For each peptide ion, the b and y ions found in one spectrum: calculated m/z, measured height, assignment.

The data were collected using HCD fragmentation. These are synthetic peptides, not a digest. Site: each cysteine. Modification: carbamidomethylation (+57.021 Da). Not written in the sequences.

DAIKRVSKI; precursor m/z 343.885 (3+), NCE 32
(132.102, 49) [y(1)]
(187.071, 35) [b(2)]
(260.197, 14) [y(2)]
(292.679, 4) [b(5)²⁺]
(301.703, 6) [y(5)²⁺]
(342.214, 10) [b(6)²⁺]
(347.229, 8) [y(3)]
(365.750, 100) [y(6)²⁺]
(385.730, 6) [b(7)²⁺]
(422.292, 67) [y(7)²⁺]
(446.297, 4) [y(4)]
(449.777, 20) [b(8)²⁺]
(457.811, 22) [y(8)²⁺]
(602.398, 37) [y(5)]
(683.420, 4) [b(6)]
(730.493, 82) [y(6)]
(770.452, 4) [b(7)]
(843.577, 2) [y(7)]

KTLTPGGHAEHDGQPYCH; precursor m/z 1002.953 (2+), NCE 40
(156.077, 100) [y(1)]
(230.150, 8) [b(2)]
(316.107, 96) [y(2)]
(343.234, 5) [b(3)]
(444.282, 9) [b(4)]
(479.171, 15) [y(3)]
(576.224, 89) [y(4)]
(651.315, 6) [b(13)²⁺]
(704.282, 11) [y(5)]
(715.345, 15) [b(14)²⁺]
(761.304, 15) [y(6)]
(781.315, 12) [y(14)²⁺]
(792.436, 3) [b(8)]
(863.473, 5) [b(9)]
(876.331, 13) [y(7)]
(992.516, 6) [b(10)]
(1013.389, 12) [y(8)]
(1142.432, 5) [y(9)]
(1213.469, 6) [y(10)]
(1244.602, 5) [b(12)]
(1429.682, 5) [b(14)]
(1561.624, 4) [y(14)]

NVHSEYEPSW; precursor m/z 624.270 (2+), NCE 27
(205.097, 33) [y(1)]
(292.129, 17) [y(2)]
(351.178, 13) [b(3)]
(389.182, 63) [y(3)]
(438.210, 6) [b(4)]
(478.709, 6) [b(8)²⁺]
(567.252, 13) [b(5)]
(730.315, 20) [b(6)]
(859.358, 100) [b(7)]
(1043.443, 23) [b(9)]

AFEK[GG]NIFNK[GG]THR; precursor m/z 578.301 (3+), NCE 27
(175.119, 10) [y(1)]
(219.113, 22) [b(2)]
(312.178, 8) [y(2)]
(328.185, 2) [y(4)²⁺]
(348.155, 3) [b(3)]
(385.207, 8) [y(5)²⁺]
(413.226, 14) [y(3)]
(458.741, 14) [y(6)²⁺]
(515.283, 6) [y(7)²⁺]
(572.305, 27) [y(8)²⁺]
(590.293, 4) [b(4)]
(655.363, 10) [y(4)]
(660.838, 1) [b(9)²⁺]
(693.373, 42) [y(9)²⁺]
(704.336, 5) [b(5)]
(757.895, 100) [y(10)²⁺]
(769.406, 25) [y(5)]
(779.892, 1) [b(11)²⁺]
(817.420, 9) [b(6)]
(831.429, 18) [y(11)²⁺]
(916.475, 18) [y(6)]
(964.489, 2) [b(7)]
(1029.559, 4) [y(7)]
(1143.602, 5) [y(8)]

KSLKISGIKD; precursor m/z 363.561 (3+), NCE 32
(134.045, 26) [y(1)]
(216.134, 4) [b(2)]
(262.140, 100) [y(2)]
(329.218, 26) [b(3)]
(375.224, 9) [y(3)]
(380.732, 13) [y(7)²⁺]
(432.245, 22) [y(4)]
(457.313, 13) [b(4)]
(480.790, 9) [y(9)²⁺]
(519.277, 61) [y(5)]
(632.361, 26) [y(6)]
(760.456, 17) [y(7)]

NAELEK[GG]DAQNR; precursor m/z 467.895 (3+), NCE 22
(175.119, 4) [y(1)]
(186.087, 38) [b(2)]
(209.114, 2) [y(3)²⁺]
(244.632, 3) [y(4)²⁺]
(289.162, 17) [y(2)]
(302.146, 3) [y(5)²⁺]
(315.130, 40) [b(3)]
(400.201, 6) [b(6)²⁺]
(417.220, 33) [y(3)]
(423.215, 35) [y(6)²⁺]
(428.214, 8) [b(4)]
(457.714, 4) [b(7)²⁺]
(487.736, 33) [y(7)²⁺]
(488.258, 36) [y(4)]
(493.233, 2) [b(8)²⁺]
(544.278, 100) [y(8)²⁺]
(557.257, 9) [b(5)]
(603.284, 43) [y(5)]
(608.799, 72) [y(9)²⁺]
(644.318, 51) [y(10)²⁺]
(799.394, 2) [b(6)]
(845.422, 7) [y(6)]
(914.421, 1) [b(7)]
(974.465, 3) [y(7)]
(985.458, 2) [b(8)]

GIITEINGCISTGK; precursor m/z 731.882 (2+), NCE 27
(147.113, 20) [y(1)]
(171.113, 20) [b(2)]
(204.134, 18) [y(2)]
(284.197, 22) [b(3)]
(305.182, 20) [y(3)]
(385.245, 22) [b(4)]
(392.214, 36) [y(4)]
(505.298, 9) [y(5)]
(514.287, 15) [b(5)]
(590.287, 11) [y(11)²⁺]
(646.829, 15) [y(12)²⁺]
(665.329, 11) [y(6)]
(703.371, 15) [y(13)²⁺]
(722.350, 43) [y(7)]
(741.414, 7) [b(7)]
(836.393, 78) [y(8)]
(949.477, 72) [y(9)]
(1078.520, 57) [y(10)]
(1179.567, 100) [y(11)]
(1292.651, 18) [y(12)]

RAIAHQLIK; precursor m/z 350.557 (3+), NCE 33
(147.113, 32) [y(1)]
(228.146, 11) [b(2)]
(260.197, 11) [y(2)]
(275.166, 27) [b(5)²⁺]
(319.703, 3) [y(5)²⁺]
(339.196, 100) [b(6)²⁺]
(341.230, 19) [b(3)]
(373.281, 3) [y(3)]
(395.738, 8) [b(7)²⁺]
(412.267, 77) [b(4)]
(501.340, 3) [y(4)]
(549.326, 92) [b(5)]
(638.398, 2) [y(5)]
(677.384, 10) [b(6)]